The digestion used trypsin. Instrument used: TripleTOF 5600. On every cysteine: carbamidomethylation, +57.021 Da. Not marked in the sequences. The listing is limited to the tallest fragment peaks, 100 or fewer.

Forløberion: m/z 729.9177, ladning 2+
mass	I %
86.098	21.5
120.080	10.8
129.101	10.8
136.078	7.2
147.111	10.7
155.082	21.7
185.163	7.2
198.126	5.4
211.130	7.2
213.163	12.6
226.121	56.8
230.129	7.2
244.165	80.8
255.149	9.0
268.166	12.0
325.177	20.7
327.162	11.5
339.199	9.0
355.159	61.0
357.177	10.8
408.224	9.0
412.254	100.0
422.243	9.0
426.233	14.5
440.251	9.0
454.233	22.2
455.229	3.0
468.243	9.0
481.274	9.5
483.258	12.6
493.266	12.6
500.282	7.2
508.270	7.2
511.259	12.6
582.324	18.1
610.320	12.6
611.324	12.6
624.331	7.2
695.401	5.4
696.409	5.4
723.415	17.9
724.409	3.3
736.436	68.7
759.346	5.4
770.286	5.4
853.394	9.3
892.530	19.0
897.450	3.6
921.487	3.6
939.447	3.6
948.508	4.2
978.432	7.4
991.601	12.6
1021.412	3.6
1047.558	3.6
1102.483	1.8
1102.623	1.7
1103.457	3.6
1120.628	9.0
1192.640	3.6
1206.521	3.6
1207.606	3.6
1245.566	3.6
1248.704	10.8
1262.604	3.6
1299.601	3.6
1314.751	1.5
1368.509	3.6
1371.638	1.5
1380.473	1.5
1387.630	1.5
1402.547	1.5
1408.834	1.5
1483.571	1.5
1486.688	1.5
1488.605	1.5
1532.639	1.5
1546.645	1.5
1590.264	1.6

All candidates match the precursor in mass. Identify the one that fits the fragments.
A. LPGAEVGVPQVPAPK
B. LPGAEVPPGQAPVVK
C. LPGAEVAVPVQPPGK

(A)
In terms of matched b and y ions, the counts are 14 for A, 8 for B and 8 for C.

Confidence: near certain, 99%
Fragment matches:
y1: 147.111
y2: 244.165
y4: 412.254
y7: 736.436
y9: 892.530
y10: 991.601
y11: 1120.628
y13: 1248.704
b3: 268.166
b4: 339.199
b5: 468.243
b7: 624.331
b8: 723.415
b10: 948.508
y1-H2O: 129.101
y11-H2O: 1102.623
a5: 440.251
internal PG: 155.082
internal PGAE: 355.159
internal GAEV: 357.177
immonium L/I: 86.098